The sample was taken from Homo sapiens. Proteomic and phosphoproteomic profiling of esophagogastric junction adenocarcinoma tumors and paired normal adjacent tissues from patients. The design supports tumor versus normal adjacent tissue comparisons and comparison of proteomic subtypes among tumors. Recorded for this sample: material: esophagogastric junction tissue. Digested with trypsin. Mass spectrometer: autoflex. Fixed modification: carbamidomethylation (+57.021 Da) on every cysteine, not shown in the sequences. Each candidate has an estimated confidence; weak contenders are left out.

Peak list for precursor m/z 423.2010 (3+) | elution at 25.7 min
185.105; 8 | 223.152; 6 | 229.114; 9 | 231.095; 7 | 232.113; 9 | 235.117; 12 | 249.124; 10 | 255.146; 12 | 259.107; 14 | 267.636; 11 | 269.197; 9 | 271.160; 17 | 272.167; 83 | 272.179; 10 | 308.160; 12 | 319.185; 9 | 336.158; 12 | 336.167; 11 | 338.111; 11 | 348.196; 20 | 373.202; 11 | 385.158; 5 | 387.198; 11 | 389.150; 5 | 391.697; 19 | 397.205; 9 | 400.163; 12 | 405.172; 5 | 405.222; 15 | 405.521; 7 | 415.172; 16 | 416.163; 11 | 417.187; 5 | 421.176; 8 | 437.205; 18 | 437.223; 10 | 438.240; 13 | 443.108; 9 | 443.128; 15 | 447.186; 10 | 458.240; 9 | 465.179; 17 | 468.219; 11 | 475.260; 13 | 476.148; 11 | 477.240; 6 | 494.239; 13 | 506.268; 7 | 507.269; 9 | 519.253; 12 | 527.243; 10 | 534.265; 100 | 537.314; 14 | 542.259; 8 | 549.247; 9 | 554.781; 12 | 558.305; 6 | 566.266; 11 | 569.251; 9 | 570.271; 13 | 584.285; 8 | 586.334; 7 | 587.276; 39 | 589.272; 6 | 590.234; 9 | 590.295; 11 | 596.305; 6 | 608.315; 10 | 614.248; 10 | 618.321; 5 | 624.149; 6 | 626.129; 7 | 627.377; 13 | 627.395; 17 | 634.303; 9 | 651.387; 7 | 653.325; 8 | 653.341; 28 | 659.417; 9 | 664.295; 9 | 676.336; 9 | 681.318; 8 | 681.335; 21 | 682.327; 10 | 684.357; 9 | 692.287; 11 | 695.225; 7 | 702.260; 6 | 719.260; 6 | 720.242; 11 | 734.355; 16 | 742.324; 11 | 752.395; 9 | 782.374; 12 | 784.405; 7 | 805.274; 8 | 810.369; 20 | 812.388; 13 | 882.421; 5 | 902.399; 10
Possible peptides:
1. PHLGEFEADPR [0.99]
Modified residues: none
Calculated mass: 1266.5993 Da
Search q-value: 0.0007
Source protein: UMP-CMP kinase 2, mitochondrial (CMPK2, Q5EBM0)
Position in protein: 159-169
Labelled peaks:
  272.167 y2
  387.198 y3
  458.240 y4
  587.276 y5
  734.355 y6
  235.117 b2
  405.222 b4
  534.265 b5
  267.636 b5++
  681.335 b6
  810.369 b7
  255.146 y2-NH3
  902.399 y8-H2O
  506.268 a5
  653.341 a6
  634.303 precursor++